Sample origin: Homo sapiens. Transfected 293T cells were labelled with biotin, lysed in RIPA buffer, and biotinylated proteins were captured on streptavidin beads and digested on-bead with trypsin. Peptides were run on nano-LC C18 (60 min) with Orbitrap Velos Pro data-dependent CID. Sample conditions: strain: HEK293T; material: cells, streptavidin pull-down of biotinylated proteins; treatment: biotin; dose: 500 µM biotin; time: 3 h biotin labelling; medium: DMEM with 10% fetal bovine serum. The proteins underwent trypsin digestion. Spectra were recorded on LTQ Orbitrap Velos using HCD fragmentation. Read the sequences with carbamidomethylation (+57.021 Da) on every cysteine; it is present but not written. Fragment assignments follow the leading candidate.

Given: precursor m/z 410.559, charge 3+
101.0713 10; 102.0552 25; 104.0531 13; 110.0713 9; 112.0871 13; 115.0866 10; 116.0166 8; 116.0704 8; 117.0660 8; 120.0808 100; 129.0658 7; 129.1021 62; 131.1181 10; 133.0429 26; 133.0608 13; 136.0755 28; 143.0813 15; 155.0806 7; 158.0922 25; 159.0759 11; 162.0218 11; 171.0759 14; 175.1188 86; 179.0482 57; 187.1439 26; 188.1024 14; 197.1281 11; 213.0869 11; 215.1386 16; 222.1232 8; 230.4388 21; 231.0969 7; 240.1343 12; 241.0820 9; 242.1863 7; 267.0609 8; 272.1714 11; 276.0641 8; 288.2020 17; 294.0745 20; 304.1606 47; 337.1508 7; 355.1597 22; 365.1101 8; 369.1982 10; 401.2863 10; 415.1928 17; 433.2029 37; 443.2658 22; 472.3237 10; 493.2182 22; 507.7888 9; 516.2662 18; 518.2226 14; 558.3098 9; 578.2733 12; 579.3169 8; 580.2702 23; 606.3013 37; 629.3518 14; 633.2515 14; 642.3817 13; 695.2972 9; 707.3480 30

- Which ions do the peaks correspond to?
  175.1188 is y1, 288.2020 is y2, 401.2863 is y3, 472.3237 is y4, 443.2658 is y8^2, 507.7888 is y9^2, 558.3098 is y10^2, 415.1928 is b8^2, 158.0922 is y1-NH3, 188.1024 is a2, 102.0552 is imm E, 112.0871 is imm R-NH3

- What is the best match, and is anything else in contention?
  NTEAARDAILR
Estimated probability: 99%

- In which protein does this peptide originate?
  Vigilin (HDLBP, Q00341), residues 1109 to 1119.

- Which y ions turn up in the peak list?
  y1, y2, y3, y4, y8, y9 and y10.

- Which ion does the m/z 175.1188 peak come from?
  Peak at m/z 175.1188, assigned y1: the last residue (R), charge 1+.

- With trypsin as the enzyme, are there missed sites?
  1, C-terminal to R6.